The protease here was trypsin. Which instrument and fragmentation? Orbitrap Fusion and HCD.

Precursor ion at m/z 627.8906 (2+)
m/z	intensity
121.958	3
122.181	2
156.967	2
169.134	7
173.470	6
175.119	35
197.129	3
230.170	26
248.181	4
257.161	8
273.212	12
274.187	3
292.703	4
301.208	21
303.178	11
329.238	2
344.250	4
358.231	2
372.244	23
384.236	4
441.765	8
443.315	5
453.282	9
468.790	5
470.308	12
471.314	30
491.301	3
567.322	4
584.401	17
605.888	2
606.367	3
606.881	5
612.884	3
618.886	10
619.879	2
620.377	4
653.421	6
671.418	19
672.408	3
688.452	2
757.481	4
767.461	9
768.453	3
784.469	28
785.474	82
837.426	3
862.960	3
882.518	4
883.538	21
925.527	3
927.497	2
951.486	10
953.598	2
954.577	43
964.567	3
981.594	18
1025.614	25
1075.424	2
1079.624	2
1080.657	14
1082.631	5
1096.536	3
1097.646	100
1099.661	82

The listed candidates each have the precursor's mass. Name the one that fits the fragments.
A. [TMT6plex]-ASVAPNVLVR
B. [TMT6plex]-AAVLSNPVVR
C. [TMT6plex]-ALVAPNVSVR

Answer: B, [TMT6plex]-AAVLSNPVVR. Matched fragment ions of the b and y series: 6 for A, 14 for B and 7 for C.

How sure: high
Peak annotations:
785.47 → b6
954.58 → y9
175.12 → y1
471.31 → b3
784.47 → y7
230.17 → cleaved tag
372.24 → b2
883.54 → y8
301.21 → b1
981.59 → b8
584.40 → b4
1080.66 → b9
273.21 → a1
470.31 → y4
618.89 → prec-H2O²⁺
767.46 → b6-H2O
453.28 → y4-NH3
257.16 → y2-NH3
169.13 → internal PV-CO
653.42 → b5-H2O
443.32 → a3
468.79 → y9-H2O²⁺
567.32 → y5-NH3
344.25 → a2
757.48 → a6
882.52 → b7
768.45 → b6-NH3
197.13 → internal PV
274.19 → y2
964.57 → b8-NH3
953.60 → a8